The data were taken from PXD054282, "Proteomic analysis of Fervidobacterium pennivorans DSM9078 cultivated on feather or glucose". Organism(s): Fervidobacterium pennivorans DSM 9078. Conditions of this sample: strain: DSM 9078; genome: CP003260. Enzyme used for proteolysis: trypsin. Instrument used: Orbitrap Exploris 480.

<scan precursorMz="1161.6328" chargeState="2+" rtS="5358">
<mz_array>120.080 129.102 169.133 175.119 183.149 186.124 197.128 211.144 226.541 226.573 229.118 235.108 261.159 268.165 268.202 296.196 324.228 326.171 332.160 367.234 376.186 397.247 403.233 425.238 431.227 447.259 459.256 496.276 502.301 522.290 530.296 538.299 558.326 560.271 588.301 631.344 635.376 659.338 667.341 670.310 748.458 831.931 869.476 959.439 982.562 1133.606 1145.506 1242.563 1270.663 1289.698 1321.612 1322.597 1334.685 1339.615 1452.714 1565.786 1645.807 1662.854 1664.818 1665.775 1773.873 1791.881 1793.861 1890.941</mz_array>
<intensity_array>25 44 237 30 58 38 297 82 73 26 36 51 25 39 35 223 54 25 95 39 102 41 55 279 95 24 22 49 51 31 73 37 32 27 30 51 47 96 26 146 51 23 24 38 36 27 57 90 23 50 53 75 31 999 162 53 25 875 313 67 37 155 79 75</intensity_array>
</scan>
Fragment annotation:
120.08,imm. F
175.12,y1
261.16,b2
376.19,b3
1133.61,y11
1289.70,y13
Top hit: FLDVGKPIYGVNTGFGALANIR
Reliability: tentative
Other contenders: none close
Further peaks fit a co-eluting peptide: YAPVVEPILPPGEYEEYSLR, 2+, precursor 1161.09. Ions: b2 235.11, b3 332.16, b4 431.23, b5 530.30, y4 538.30, b6 659.34, y5 667.34, b8 869.48, y7 959.44, b9 982.56, y9 1145.51, y10 1242.56, y11 1339.62, y13 1565.79, y15 1791.88, y16 1890.94